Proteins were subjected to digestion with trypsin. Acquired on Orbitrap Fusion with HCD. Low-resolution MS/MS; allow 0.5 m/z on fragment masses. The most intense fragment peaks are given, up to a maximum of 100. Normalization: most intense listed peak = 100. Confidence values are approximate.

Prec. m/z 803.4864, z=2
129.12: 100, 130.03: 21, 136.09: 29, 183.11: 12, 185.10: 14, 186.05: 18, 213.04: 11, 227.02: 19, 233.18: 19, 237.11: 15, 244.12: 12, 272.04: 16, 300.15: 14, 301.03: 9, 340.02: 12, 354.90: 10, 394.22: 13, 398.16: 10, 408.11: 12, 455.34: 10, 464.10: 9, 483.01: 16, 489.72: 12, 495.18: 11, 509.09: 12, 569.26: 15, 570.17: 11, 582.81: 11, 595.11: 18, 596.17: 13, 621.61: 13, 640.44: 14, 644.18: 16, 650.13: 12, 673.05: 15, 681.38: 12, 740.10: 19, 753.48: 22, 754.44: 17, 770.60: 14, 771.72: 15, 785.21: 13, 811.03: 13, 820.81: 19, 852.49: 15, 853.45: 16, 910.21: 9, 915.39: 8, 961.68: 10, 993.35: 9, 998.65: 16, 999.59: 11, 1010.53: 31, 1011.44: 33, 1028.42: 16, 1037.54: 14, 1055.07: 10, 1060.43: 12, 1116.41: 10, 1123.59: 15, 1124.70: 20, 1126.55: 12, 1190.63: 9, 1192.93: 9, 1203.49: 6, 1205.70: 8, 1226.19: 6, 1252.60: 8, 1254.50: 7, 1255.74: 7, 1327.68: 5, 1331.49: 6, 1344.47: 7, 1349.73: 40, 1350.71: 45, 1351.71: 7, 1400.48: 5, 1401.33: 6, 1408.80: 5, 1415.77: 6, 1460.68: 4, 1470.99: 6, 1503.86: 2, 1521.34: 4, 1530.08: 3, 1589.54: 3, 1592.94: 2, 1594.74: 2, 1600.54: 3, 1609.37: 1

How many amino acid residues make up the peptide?
A total of 16 residues.

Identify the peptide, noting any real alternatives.
AGKPELGTVALPAIIR [secure]

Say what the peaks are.
y5 569.26 | y7 753.48 | y8 852.49 | y10 1010.53 | y11 1123.59 | y12 1252.60 | y13 1349.73 | b2 129.12 | b9 853.45 | b11 1037.54 | b13 1205.70 | y14-NH3 1460.68

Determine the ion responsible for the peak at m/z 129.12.
You are looking at b2 at m/z 129.12, which corresponds to the first 2 residues (AG), charge 1+.

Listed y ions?
y5, y7, y8, y10, y11, y12 and y13.

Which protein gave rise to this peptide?
Talin-2 isoform X1 (LOC108712994, A0A8J1MTH5), residues 505 to 520; it is shared, with other genes numbering 1.